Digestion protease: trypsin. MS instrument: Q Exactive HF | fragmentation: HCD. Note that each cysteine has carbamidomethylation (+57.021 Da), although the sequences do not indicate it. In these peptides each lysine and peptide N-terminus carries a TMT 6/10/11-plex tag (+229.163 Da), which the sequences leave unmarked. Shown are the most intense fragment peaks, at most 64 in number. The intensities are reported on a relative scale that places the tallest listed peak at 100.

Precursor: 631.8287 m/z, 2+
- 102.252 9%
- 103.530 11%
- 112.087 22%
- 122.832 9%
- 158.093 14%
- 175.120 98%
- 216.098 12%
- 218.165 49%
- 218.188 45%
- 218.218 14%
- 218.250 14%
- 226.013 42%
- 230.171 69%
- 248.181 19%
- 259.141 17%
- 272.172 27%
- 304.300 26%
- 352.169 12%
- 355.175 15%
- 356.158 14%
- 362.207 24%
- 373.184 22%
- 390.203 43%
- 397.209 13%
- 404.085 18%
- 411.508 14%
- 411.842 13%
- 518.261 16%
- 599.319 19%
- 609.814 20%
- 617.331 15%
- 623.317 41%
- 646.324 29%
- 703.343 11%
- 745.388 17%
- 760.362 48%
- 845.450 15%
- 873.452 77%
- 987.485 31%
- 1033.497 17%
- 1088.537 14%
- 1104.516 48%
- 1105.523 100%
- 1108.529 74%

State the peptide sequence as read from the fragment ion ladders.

Precursor at m/z 631.8287 and 2+, hence neutral mass 1261.643 Da.

We read the y series from the C-terminus, starting from water plus a proton (19.018):
y1 175.120: +156.102 = R
y? 617.331: +442.211 = a gap, not read here
y? 745.388: +128.057 = Q
Final y -> MH+: 517.26 = possibly C(+57.02) + Q, after taking off the terminal +229.16 (order not shown)

b series from the N-terminal end, starting value H+ (1.007):
b1 390.203: +389.196 = C(+57.02) with the terminal +229.16
b2 518.261: +128.058 = Q
b3 646.324: +128.063 = Q
b4 703.343: +57.019 = G
b5 760.362: +57.019 = G
b6 873.452: +113.090 = L/I
b7 987.485: +114.033 = N
b8 1088.537: +101.052 = T
From the final b ion to the full peptide (MH+, water subtracted): 156.10 = R

The sequence assigned to this spectrum is CQQGGINTR, and its computed mass is 1261.640 Da. The masses do not tell L from I, so that choice is not read from the ladders.

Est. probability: 0.99
Identified fragments:
mz,ion
112.087,imm(R-NH3)
158.093,y1-NH3
175.120,y1
216.098,int NT
230.171,cleaved tag
259.141,y2-NH3
362.207,a1
373.184,y3-NH3
390.203,b1
518.261,b2
599.319,y6-H2O
617.331,y6
623.317,parent-NH3²⁺
646.324,b3
703.343,b4
745.388,y7
760.362,b5
845.450,a6
873.452,b6
987.485,b7
1088.537,b8